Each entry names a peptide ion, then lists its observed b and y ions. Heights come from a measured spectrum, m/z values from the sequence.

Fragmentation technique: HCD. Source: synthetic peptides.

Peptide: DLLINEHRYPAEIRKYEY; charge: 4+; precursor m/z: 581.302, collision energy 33
182.081  31 (y1)
229.118  95 (b2)
311.124  2 (y2)
342.202  19 (b3)
436.237  26 (y6++)
455.286  1 (b4)
474.187  1 (y3)
496.270  2 (b8++)
496.593  1 (y11+++)
500.759  1 (y7++)
536.277  1 (y8++)
542.279  12 (y12+++)
577.801  1 (b9++)
584.803  9 (y9++)
585.293  10 (y13+++)
602.282  2 (y4)
623.308  67 (y14+++)
661.002  100 (y15+++)
666.335  2 (y10++)
698.697  87 (y16+++)
714.376  1 (b17+++)
726.367  1 (b12++)
736.392  2 (y17+++)
744.386  8 (y11++)
758.383  2 (y5)
812.915  24 (y12++)
871.467  5 (y6)
877.436  15 (y13++)
934.458  61 (y14++)
991.000  8 (y15++)
1000.510  3 (y7)
1071.547  2 (y8)
1168.600  4 (y9)

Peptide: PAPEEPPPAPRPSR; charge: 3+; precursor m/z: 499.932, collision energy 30
169.097  16 (b2)
175.119  7 (y1)
390.727  4 (y7++)
439.254  13 (y8++)
487.780  100 (y9++)
552.301  30 (y10++)
616.823  36 (y11++)
665.349  64 (y12++)
700.868  10 (y13++)
780.448  3 (y7)

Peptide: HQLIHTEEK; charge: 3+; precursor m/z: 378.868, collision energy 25
147.113  9 (y1)
266.125  6 (b2)
276.155  6 (y2)
315.180  9 (b5++)
322.156  7 (y5++)
379.209  100 (b3)
430.225  7 (b7++)
492.293  8 (b4)
494.746  12 (b8++)
506.246  11 (y4)
643.305  8 (y5)